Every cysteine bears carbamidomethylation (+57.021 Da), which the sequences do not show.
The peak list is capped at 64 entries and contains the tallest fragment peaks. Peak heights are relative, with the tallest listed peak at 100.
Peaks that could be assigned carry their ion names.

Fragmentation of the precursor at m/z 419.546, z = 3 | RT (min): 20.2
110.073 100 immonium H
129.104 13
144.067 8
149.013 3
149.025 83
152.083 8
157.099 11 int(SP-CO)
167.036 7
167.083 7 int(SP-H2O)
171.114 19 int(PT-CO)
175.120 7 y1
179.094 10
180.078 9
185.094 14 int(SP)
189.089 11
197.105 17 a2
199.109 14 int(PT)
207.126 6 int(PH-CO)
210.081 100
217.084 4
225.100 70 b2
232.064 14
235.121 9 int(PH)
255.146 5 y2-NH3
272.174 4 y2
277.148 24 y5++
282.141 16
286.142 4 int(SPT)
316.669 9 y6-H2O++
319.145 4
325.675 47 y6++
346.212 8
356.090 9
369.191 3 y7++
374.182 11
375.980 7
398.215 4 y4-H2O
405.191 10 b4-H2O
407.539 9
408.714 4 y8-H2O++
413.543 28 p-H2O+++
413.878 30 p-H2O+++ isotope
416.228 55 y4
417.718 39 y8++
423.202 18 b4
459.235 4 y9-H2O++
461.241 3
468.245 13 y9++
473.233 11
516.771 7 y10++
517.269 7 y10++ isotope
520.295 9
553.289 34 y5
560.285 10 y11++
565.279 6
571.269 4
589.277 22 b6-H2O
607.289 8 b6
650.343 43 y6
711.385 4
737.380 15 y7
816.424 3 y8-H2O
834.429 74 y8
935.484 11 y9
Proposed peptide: HSPTPSPHGSPR
Match probability: 99%
Mods: none; Molecular formula: C53H81N19O17; Calculated monoisotopic mass: 1255.6058 Da; Matched intensity: 69%; Bonds covered: 10 of 11; Precursor neutral mass: 1255.616 Da

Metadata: The sample material stems from Homo sapiens. MS2 fragmentation method: HCD.